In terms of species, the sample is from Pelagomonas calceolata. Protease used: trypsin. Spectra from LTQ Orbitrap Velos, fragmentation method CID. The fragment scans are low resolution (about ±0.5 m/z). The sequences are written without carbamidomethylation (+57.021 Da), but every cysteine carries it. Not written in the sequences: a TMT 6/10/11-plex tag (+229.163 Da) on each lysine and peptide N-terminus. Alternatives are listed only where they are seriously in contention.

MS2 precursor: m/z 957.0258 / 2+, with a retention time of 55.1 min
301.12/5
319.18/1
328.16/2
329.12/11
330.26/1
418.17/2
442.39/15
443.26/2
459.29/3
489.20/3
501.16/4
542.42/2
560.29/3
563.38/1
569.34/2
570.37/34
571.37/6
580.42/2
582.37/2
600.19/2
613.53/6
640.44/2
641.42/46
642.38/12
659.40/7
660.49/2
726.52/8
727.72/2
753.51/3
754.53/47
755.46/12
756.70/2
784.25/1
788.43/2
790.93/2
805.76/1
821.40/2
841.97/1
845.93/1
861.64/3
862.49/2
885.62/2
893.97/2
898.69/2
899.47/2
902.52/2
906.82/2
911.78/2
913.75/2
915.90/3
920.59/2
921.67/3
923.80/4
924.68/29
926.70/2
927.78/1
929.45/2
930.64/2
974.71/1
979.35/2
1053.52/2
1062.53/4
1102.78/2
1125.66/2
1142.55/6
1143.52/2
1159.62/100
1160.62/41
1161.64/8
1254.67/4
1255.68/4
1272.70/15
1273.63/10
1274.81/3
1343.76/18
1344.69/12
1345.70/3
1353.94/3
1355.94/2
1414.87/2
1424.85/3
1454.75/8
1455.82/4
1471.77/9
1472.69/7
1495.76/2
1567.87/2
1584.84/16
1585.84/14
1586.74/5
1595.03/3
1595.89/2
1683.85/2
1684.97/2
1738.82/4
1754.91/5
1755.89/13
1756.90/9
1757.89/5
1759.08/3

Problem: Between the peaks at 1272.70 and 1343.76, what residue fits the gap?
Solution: The gap amounts to 71.06; the matching residue is alanine (A) at residue mass 71.04.

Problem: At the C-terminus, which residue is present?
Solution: The residue is arginine (R).

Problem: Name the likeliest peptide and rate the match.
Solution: VLQALPNCEVAAVGSR
Confidence: almost certain

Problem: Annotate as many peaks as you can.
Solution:
- 319.18: y3
- 489.20: y5
- 560.29: y6
- 659.40: y7
- 788.43: y8
- 1062.53: y10
- 1159.62: y11
- 1272.70: y12
- 1343.76: y13
- 1471.77: y14
- 1584.84: y15
- 329.12: b1
- 442.39: b2
- 570.37: b3
- 641.42: b4
- 754.53: b5
- 1125.66: b8
- 1424.85: b11
- 1495.76: b12
- 1595.03: b13
- 1738.82: b15
- 1142.55: y11-17
- 1454.75: y14-17
- 613.53: a4
- 726.52: a5
- 443.26: b2 M+1
- 571.37: b3 M+1
- 660.49: y7 M+1
- 755.46: b5 M+1
- 1143.52: y11-17 M+1
- 1160.62: y11 M+1
- 1273.63: y12 M+1
- 1344.69: y13 M+1
- 1455.82: y14-17 M+1
- 1472.69: y14 M+1
- 1585.84: y15 M+1
- 1595.89: b13 M+1